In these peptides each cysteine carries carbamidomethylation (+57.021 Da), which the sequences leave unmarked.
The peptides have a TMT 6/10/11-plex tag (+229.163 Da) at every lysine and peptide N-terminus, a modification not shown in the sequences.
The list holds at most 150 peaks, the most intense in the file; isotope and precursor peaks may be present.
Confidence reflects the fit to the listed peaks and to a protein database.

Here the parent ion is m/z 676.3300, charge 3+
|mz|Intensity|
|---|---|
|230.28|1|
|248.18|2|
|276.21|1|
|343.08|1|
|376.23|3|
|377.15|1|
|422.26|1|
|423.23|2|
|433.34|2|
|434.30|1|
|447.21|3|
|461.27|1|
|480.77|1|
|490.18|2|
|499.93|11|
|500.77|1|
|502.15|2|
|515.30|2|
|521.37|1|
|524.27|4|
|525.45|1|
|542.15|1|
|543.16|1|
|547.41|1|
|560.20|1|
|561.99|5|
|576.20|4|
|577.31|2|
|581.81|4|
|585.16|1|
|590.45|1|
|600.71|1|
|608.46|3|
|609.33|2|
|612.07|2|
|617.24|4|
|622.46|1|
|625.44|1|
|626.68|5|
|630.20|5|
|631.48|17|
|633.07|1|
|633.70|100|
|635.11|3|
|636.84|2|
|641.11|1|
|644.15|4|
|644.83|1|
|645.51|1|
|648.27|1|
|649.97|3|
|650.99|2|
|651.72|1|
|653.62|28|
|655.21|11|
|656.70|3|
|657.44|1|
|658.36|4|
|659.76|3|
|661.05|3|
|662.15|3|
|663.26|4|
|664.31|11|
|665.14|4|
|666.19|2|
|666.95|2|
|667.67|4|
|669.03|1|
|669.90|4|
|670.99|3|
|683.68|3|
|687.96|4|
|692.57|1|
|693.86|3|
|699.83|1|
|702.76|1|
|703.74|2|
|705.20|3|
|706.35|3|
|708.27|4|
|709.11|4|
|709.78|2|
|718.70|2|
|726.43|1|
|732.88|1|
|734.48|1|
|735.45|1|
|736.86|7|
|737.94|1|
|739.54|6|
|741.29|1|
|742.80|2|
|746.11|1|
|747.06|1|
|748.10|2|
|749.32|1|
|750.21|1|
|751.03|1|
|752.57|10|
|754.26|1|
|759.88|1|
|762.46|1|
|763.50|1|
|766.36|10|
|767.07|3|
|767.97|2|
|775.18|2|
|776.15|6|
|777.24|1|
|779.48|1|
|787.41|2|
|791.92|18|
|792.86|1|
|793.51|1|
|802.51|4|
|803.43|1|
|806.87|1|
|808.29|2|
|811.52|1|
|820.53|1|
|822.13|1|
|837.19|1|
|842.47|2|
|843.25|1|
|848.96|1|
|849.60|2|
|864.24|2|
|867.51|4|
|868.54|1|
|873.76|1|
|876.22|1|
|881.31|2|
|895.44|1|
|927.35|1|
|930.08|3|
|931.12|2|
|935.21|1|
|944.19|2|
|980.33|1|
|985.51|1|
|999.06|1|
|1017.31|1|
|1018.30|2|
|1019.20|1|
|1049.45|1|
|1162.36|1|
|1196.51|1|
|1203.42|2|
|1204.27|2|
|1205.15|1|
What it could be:
1) NSAGCGPSSDVIETFTR (99%)
Modifications: only the fixed ones; Monoisotopic mass: 2025.9629 Da; Precursor error: +2.6 ppm; Intensity explained: 18%; Backbone bonds with an ion: 7 of 16; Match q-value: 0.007; From protein: Contactin-1 (Cntn1, P12960); Residues: 887-903; Taxon: Mus musculus; Neutral mass: 2025.968 Da; Peptide ends: one end was not made by the enzyme; Stretches of unproven order: N1-A3, G4-C5, G6-D10, F15-R17
Peak identities: {"423.23": "y3", "653.62": "y5", "766.36": "y6", "655.21": "y12(2+)", "502.15": "b3", "581.81": "b10(2+)", "631.48": "b11(2+)", "687.96": "b12(2+)", "752.57": "b13(2+)"}

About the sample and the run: The study covers Homo sapiens and Mus musculus. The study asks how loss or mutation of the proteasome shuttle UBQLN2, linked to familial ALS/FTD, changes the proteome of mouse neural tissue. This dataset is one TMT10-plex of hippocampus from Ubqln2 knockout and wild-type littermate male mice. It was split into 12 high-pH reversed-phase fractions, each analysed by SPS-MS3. Conditions of this sample: material: hippocampus; tmt channels: Ubqln2 knockout and wild type littermates mixed; method: TMT10-plex SPS-MS3, Orbitrap Fusion; fraction: 12. Protein cleavage by trypsin. Fragmentation method: CID. Low-resolution MS/MS; allow 0.5 m/z on fragment masses.